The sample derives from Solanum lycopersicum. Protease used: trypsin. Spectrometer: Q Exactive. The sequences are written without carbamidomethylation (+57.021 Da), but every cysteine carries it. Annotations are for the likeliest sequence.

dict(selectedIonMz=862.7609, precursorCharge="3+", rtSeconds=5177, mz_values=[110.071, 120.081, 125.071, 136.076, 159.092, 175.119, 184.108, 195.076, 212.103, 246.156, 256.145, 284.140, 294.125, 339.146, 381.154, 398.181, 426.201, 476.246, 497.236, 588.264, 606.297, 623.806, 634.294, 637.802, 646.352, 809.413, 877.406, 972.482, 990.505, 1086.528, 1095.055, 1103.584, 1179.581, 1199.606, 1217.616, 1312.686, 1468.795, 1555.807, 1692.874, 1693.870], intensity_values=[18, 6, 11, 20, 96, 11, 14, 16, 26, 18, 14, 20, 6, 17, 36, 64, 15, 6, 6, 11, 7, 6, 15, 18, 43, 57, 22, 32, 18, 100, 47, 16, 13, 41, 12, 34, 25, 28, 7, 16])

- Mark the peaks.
  y1 175.119 | y2 246.156 | y4 476.246 | y6 646.352 | y7 809.413 | y8 972.482 | y9 1086.528 | y10 1199.606 | y11 1312.686 | y13 1468.795 | y14 1555.807 | y15 1692.874 | y20(2+) 1095.055 | b2 212.103 | b3 398.181 | b11(2+) 588.264 | b12(2+) 637.802 | y21-17(2+) 1179.581 | b2-17 195.076 | b3-17 381.154 | a2 184.108 | internal PW-28 256.145 | internal PW 284.140 | internal PNVD 426.201 | internal YYGL 497.236 | internal PNVDAH 634.294 | H immonium 110.071 | Y immonium 136.076 | W immonium 159.092

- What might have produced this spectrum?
  - NPWPNVDAHSGVLLNYYGLTEAR, probability 0.99